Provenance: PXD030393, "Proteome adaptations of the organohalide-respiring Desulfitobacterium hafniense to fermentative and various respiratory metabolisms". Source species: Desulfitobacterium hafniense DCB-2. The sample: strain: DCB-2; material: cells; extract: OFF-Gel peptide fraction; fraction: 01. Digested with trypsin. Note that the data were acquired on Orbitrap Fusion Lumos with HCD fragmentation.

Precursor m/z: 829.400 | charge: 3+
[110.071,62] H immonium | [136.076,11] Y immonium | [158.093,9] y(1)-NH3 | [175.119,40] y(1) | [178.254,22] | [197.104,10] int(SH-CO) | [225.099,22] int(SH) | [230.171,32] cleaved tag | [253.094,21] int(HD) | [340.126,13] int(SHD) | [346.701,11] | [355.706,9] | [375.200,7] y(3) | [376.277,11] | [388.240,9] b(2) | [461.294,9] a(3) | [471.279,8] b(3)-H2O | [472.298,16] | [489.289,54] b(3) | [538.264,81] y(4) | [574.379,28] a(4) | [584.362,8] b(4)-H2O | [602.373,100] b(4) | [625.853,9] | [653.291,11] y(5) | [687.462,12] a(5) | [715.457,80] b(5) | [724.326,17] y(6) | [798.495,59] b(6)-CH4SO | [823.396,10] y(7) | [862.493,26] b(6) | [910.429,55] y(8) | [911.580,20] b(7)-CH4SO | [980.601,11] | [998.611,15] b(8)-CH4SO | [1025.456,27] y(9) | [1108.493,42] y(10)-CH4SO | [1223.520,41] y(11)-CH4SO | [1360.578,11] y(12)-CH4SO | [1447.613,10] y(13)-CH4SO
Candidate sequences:
  [+229.1629]-GTTILM[+15.9949]ISHDM[+15.9949]DSVADYAER	99%
Mods: a TMT 6/10/11-plex tag on the N-terminus, oxidation on M6 and oxidation on M11
Formula: C101[13C]4H169N26[15N]O38S2
Intensity explained: 92%
Protein match: ABC transporter related (Dhaf_3888, B8FSB6)
Residues: 502-521
Residues whose order the peaks leave open: G1-T2, I7-M11, A18-E19